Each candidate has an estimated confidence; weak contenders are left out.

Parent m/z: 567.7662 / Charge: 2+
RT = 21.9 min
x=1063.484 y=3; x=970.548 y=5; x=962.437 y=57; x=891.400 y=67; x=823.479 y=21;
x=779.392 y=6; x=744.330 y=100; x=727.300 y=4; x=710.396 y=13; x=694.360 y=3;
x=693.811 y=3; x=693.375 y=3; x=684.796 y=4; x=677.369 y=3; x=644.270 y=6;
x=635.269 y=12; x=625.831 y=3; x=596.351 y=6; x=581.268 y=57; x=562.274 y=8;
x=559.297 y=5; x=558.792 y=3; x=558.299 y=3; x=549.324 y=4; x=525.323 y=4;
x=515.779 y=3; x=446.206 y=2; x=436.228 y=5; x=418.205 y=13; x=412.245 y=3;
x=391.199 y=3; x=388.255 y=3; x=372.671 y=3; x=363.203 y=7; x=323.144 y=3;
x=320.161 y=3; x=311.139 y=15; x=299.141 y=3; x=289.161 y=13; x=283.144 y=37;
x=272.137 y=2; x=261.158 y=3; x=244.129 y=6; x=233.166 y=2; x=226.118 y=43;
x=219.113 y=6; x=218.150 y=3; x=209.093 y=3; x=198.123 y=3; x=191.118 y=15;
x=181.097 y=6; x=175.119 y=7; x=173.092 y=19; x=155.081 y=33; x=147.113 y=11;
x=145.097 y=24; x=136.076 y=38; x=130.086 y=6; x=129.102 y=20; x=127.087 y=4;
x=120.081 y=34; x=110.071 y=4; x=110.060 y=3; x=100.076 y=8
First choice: ATAFYYENR
Certainty: 0.99
Next best: none
Mass error: +3.2 ppm
Explained intensity: 74%
From protein: Chromosome partitioning protein ParA (Celly_2706, F0RAG0)
Residues: 247-255
Annotated peaks: 120.081 = Imm-F, 136.076 = Imm-Y, 145.097 = a2, 155.081 = b2-H2O, 173.092 = b2, 175.119 = y1, 191.118 = int(AF-CO), 219.113 = int(AF), 226.118 = b3-H2O, 244.129 = b3, 272.137 = y2-NH3, 283.144 = int(FY-CO), 289.161 = y2, 311.139 = int(FY), 320.161 = int(TAF), 363.203 = a4, 372.671 = y5²⁺, 391.199 = b4, 418.205 = y3, 446.206 = y6²⁺, 581.268 = y4, 727.300 = y5-NH3, 744.330 = y5, 891.400 = y6, 962.437 = y7, 1063.484 = y8

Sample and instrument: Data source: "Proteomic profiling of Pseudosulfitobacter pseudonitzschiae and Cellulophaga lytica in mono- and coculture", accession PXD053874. The study's record names Cellulophaga lytica and Pseudosulfitobacter pseudonitzschiae. The study examines how coculture on agar affects the proteomes of the marine bacteria Pseudosulfitobacter pseudonitzschiae SW and Cellulophaga lytica PlyA2, which interact through microbial hitchhiking. Monocultures of each strain and cocultures were grown on rich marine agar, with four biological replicate plates per condition, and analysed by label-free shotgun proteomics. Sample conditions: material: cells from agar colonies; medium: RMAR agar (1.2% agar). Enzymatic digestion was performed using trypsin. How were the spectra acquired? On Orbitrap Exploris 480, using HCD.